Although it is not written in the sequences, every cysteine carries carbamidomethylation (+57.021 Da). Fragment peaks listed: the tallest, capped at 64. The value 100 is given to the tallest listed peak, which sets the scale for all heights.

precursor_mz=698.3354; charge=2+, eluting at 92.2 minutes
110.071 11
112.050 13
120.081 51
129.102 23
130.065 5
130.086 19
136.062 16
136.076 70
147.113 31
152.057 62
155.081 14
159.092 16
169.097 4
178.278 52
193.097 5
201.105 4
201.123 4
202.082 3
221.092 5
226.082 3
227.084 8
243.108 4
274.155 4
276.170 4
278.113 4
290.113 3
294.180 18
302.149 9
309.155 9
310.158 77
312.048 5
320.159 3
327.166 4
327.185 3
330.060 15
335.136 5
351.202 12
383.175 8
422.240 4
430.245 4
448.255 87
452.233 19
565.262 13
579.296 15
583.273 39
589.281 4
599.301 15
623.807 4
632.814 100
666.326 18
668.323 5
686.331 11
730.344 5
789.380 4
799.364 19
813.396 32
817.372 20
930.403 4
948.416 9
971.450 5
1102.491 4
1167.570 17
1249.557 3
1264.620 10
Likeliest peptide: MPK[Biotin]FSMPGFK, 90%
Molecular formula: C65H98N14O14S3
Monoisotopic mass: 1394.6549 Da
Bonds covered: 9 of 9
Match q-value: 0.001
Protein: AHNAK nucleoprotein (Ahnak, E9Q616)
Species: Mus musculus
Residues the ladder does not order: none
Fragment annotation: 147.113 [y1], 294.180 [y2], 351.202 [y3], 448.255 [y4], 579.296 [y5], 666.326 [y6], 813.396 [y7], 1167.570 [y8], 1264.620 [y9], 632.814 [y9²⁺], 583.273 [b3], 730.344 [b4], 817.372 [b5], 948.416 [b6], 1102.491 [b8], 1249.557 [b9], 129.102 [y1-H2O], 130.086 [y1-NH3], 276.170 [y2-H2O], 430.245 [y4-H2O], 623.807 [y9-H2O²⁺], 565.262 [b3-H2O], 799.364 [b5-H2O], 930.403 [b6-H2O], 201.105 [a2], 789.380 [a5], 155.081 [internal PG], 302.149 [internal PGF], 452.233 [internal PK[Biotin]], 589.281 [internal K[Biotin]FS], 599.301 [internal PK[Biotin]F], 686.331 [internal PK[Biotin]FS], 120.081 [F immonium]

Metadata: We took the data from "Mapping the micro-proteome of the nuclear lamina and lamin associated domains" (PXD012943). The analysed material came from Mus musculus. Digest: trypsin. Fragmentation by HCD; spectra measured on LTQ Orbitrap.